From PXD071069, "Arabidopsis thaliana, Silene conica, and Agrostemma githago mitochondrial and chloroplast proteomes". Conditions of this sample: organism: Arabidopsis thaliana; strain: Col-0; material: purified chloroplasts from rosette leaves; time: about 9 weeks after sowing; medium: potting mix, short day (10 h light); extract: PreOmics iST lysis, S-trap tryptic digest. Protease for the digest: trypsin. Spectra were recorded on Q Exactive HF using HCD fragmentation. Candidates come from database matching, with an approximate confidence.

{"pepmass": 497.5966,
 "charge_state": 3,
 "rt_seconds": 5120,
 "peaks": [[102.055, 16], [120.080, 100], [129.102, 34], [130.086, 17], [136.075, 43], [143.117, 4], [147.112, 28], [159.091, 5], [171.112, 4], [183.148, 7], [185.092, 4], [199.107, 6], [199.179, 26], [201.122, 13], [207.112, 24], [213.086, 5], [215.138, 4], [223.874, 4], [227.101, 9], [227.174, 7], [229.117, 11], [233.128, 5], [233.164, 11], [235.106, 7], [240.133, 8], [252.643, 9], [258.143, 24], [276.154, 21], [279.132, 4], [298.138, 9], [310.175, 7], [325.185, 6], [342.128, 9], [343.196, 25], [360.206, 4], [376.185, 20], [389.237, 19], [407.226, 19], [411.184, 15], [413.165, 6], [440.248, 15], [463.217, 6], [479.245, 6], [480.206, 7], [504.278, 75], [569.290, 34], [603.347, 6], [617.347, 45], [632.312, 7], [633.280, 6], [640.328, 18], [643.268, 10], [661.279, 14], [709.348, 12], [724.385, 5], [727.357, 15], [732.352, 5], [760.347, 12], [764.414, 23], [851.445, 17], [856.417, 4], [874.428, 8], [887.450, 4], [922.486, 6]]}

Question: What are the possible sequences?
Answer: {"KVDPEASFIDIEK": 0.99}

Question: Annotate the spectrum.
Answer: y1+ = 147.112, y2+ = 276.154, y3+ = 389.237, y5+ = 617.347, y6+ = 764.414, y7+ = 851.445, y8+ = 922.486, b3+ = 343.196, b4+ = 440.248, b5+ = 569.290, b6+ = 640.328, b7+ = 727.357, b8+ = 874.428, y1-H2O+ = 129.102, y1-NH3+ = 130.086, y2-H2O+ = 258.143, b3-H2O+ = 325.185, b7-H2O+ = 709.348, b8-H2O+ = 856.417, int(DP-CO) = 185.092, int(PE-CO) = 199.107, int(ID-CO) = 201.122, int(SF-CO) = 207.112, int(DP) = 213.086, int(PE) = 227.101, int(ID) = 229.117, int(SF) = 235.106, int(PEA) = 298.138, int(DPE) = 342.128, int(FID) = 376.185, int(DPEA) = 413.165, int(SFID) = 463.217, immonium E = 102.055, immonium F = 120.080

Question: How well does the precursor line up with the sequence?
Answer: The calculated m/z comes out at 497.5961, for an error of +1.0 ppm.

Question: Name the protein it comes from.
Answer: F13K23.5 protein (F13K23.5, Q9LPW9, Arabidopsis thaliana), residues 87 to 99 (shared; other genes: 3).

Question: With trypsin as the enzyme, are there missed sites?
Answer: 1 skipped, after K1.